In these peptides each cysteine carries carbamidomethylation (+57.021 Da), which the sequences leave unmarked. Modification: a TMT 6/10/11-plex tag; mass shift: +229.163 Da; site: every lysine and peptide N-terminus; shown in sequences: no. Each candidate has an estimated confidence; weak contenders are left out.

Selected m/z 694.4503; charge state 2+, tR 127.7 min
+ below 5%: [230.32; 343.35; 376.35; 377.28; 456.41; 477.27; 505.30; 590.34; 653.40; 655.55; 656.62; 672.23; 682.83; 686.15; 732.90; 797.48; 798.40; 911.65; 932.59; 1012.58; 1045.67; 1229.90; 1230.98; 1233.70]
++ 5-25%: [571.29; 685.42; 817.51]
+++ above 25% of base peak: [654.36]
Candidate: LLSLLENK
Confidence: 90%
Molecular formula: C58[13C]8H116N12[15N]2O17
Calculated mass: 1386.8852 Da
Precursor error: +0.6 ppm
Backbone bonds with an ion: 3 of 7
Protein match: Uncharacterized protein (PAPYR_7959, A0ABQ8UED8)
Fragment assignments: b1 (343.35); y1 (376.35); y1 isotope (377.28); b2 (456.41); precursor-H2O++ (685.42); y6 (932.59); y7 (1045.67)

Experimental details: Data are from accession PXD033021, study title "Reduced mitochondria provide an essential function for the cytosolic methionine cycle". Material from Paratrimastix pyriformis was analysed. Sample details: material: cells; tmt channels: differential centrifugation subcellular fractions (LOPIT). Proteins were proteolysed with trypsin. Recorded with CID fragmentation (instrument: Orbitrap Fusion). Fragments were measured at unit resolution, so match them within 0.5 m/z.